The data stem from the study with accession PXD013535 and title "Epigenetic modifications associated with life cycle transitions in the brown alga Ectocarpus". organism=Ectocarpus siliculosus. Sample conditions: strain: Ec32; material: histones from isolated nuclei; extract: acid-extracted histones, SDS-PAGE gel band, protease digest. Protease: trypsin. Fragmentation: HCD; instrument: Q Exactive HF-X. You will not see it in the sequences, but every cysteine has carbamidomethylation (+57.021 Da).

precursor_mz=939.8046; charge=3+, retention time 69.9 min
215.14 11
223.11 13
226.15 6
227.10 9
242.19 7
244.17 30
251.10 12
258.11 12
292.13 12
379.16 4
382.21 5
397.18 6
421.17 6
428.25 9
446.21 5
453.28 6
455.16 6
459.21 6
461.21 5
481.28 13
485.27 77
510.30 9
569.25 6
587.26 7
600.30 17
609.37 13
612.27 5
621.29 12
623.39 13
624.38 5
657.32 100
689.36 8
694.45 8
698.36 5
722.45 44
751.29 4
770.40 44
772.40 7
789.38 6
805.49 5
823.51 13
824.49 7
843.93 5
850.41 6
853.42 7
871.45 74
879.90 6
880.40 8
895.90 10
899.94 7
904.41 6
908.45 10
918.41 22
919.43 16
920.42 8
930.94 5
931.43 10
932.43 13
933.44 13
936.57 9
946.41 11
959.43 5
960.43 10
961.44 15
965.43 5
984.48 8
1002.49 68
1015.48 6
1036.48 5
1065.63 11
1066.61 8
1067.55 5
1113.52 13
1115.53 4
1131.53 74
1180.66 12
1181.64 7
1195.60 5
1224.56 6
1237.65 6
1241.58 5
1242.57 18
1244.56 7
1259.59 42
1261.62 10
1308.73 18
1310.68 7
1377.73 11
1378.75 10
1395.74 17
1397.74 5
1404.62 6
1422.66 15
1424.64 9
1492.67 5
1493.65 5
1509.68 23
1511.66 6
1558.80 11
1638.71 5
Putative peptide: IKGGGPLVTLEDGASYQEMTIGDGPSPK
Confidence in the match: 99%
Formula: C122H197N31O43S | Monoisotopic mass: 2816.3902 Da | Precursor mass error: +0.6 ppm | Explained intensity: 68% | Bond coverage: 20 of 27 | Measured neutral mass: 2816.392 Da
Annotated peaks: 657.32 [y7]; 485.27 [y5]; 871.45 [y9]; 1131.53 [y11]; 1002.49 [y10]; 722.45 [b8]; 770.40 [y8]; 1259.59 [y12]; 244.17 [y2]; 1509.68 [y14]; 1242.57 [y12-17]; 1308.73 [b14]; 600.30 [y6]; 1395.74 [b15]; 1422.66 [y13]; 823.51 [b9]; 1113.52 [y11-18]; 223.11 [internal SY-28]; 623.39 [b7]; 292.13 [internal YQ]; 1180.66 [b12]; 621.29 [y12-18^2]; 258.11 [internal QE]; 251.10 [internal SY]; 1558.80 [b16]; 1377.73 [b15-18]; 1065.63 [b11]; 215.14 [internal TL]; 908.45 [b18^2]; 510.30 [b6]; 936.57 [b10]; 428.25 [y4]; 984.48 [y10-18]; 899.94 [b18-17^2]; 242.19 [b2]; 459.21 [internal TLED]; 421.17 [internal YQE]; 226.15 [y2-18]; 1404.62 [y13-18]; 843.93 [b17^2]; 1492.67 [y14-17]; 805.49 [b9-18]; 1241.58 [y12-18]; 379.16 [internal SYQ]